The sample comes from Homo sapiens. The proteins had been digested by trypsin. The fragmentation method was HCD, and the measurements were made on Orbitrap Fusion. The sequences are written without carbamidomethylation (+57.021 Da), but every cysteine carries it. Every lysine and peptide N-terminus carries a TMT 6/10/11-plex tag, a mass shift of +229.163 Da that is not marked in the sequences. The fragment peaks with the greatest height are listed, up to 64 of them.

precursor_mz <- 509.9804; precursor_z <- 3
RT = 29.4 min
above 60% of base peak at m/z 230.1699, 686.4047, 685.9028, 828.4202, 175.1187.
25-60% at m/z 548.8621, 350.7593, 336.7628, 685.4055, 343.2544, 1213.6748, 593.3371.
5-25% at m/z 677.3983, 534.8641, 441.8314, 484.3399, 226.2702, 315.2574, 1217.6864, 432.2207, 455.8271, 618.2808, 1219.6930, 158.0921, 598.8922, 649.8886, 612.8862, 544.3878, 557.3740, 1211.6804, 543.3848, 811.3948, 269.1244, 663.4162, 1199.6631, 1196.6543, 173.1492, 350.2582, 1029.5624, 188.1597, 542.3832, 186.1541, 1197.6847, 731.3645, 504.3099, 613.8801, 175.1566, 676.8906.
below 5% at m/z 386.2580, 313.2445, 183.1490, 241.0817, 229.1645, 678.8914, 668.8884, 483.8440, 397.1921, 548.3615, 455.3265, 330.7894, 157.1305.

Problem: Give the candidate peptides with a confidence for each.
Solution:
  LKPLGEQER (0.99)

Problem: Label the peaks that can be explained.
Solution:
230.17,intact tag
828.42,y7
175.12,y1
548.86,b6²⁺
350.76,b2²⁺
343.25,b1
593.34,y8²⁺
677.40,b8²⁺
484.34,b5²⁺
315.26,a1
432.22,y3
455.83,b4²⁺
618.28,y5
158.09,y1-NH3
612.89,b7²⁺
811.39,y7-NH3
731.36,y6
504.31,precursor-NH3³⁺
668.89,b8-NH3²⁺